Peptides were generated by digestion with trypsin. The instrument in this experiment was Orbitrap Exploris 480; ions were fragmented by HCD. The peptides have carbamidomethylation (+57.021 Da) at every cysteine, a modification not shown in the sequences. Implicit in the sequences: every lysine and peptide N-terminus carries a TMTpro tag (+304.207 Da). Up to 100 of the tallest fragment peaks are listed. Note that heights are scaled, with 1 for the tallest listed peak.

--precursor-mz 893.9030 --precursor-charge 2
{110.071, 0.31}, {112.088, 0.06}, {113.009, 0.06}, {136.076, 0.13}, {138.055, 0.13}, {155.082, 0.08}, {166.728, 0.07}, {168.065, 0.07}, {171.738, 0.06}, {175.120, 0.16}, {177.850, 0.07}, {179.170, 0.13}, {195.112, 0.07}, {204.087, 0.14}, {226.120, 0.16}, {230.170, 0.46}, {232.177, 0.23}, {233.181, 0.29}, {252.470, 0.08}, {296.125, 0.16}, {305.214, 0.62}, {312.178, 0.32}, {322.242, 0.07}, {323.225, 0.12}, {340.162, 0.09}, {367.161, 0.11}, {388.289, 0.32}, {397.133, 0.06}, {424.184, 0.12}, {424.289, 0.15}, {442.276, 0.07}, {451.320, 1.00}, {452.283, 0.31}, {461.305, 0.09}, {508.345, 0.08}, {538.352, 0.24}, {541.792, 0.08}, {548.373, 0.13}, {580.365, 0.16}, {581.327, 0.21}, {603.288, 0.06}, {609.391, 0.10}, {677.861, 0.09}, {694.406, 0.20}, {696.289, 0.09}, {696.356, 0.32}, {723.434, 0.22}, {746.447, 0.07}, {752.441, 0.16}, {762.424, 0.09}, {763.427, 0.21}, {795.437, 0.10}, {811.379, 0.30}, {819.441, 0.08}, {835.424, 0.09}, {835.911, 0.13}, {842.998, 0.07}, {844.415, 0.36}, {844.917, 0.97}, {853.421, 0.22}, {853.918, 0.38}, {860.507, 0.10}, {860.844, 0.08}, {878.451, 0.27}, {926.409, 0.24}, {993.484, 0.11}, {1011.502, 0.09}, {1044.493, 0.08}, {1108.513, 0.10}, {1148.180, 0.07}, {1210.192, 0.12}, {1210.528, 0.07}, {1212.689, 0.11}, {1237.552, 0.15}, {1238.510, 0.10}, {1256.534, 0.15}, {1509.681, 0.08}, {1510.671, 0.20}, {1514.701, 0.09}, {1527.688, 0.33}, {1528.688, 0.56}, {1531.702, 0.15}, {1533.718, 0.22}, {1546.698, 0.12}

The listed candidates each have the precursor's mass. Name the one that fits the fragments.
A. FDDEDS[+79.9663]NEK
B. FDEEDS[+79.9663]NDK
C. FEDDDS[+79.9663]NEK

C
Number of matched b and y ions: 6 for A, 3 for B and 8 for C.

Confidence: 99%
Annotation: 451.32 [y(1)], 580.37 [y(2)], 694.41 [y(3)], 452.28 [b(1)], 581.33 [b(2)], 696.36 [b(3)], 811.38 [b(4)], 926.41 [b(5)], 763.43 [y(4)-H3PO4], 878.45 [y(5)-H3PO4], 993.48 [y(6)-H3PO4], 1108.51 [y(7)-H3PO4], 1237.55 [y(8)-H3PO4], 1238.51 [b(8)-H3PO4], 424.29 [a(1)], 844.92 [parent-H3PO4^2], 305.21 [cleaved tag]